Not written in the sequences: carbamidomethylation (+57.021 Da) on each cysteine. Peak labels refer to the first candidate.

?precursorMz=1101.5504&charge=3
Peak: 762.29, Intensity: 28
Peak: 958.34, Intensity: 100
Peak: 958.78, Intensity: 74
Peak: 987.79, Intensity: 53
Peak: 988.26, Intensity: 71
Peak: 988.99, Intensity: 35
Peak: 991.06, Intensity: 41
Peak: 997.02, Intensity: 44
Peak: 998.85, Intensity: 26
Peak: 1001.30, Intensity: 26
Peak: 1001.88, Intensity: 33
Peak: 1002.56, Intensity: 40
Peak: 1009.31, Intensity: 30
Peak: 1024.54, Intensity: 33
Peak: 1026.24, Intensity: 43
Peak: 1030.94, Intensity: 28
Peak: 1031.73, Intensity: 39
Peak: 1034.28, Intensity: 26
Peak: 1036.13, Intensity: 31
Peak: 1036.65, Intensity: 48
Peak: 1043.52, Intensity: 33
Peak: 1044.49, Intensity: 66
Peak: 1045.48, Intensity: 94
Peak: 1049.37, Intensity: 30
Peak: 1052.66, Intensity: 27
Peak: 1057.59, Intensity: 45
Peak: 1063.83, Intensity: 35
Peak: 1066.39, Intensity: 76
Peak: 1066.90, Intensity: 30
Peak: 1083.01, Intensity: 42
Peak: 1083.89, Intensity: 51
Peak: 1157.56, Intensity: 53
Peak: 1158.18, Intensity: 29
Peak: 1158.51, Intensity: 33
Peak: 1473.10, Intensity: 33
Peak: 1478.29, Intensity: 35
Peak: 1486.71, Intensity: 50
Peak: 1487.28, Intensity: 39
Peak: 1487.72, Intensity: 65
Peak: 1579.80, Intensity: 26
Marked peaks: y(31)+++ 1063.83; b(18)++ 1001.88; b(19)++ 1045.48; b(21)++ 1157.56; b(29)++ 1486.71
Best match: NTARPLSRPQYLQNGSAFSPQPSGGAMASPSK, probability 60%; or something else, probability 40%
Observed mass: 3301.629 Da

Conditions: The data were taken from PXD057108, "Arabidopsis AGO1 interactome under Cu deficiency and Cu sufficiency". Sample from Arabidopsis thaliana. The sample: strain: Col-0; material: seedlings; time: 12 days growth; extract: Strep-Tactin affinity purification of TST-AGO1 complexes. Digested with trypsin. Recorded with CID fragmentation (instrument: Orbitrap Fusion). Expect fragment mass errors of up to 0.5 m/z.